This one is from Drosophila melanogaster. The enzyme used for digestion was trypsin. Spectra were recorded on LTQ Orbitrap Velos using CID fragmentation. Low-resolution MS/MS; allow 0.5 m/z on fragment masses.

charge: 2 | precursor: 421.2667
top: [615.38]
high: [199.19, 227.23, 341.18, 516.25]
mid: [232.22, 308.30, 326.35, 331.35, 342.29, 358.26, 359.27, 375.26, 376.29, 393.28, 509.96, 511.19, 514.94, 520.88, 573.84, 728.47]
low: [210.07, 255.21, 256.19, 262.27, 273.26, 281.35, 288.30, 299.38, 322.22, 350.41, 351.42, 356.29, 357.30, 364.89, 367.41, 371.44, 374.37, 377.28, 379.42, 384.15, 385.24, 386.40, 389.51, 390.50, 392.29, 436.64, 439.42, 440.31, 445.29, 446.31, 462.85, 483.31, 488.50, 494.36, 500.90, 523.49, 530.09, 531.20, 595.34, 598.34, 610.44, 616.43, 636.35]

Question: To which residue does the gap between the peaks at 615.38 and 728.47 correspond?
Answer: The difference is 113.09, which corresponds to leucine or isoleucine (L/I), residue mass 113.08.

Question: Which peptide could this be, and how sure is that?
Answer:
1. ILVNAVGR (prob. 0.99)

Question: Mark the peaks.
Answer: 199.19 = a2; 227.23 = b2; 232.22 = y2; 326.35 = b3; 331.35 = y3; 385.24 = y4-NH3; 494.36 = b5-NH3; 516.25 = y5; 615.38 = y6; 616.43 = y6 M+1; 728.47 = y7

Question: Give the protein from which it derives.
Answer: S-methyl-5'-thioadenosine phosphorylase (Mtap, Q9V813), residues 256 to 263.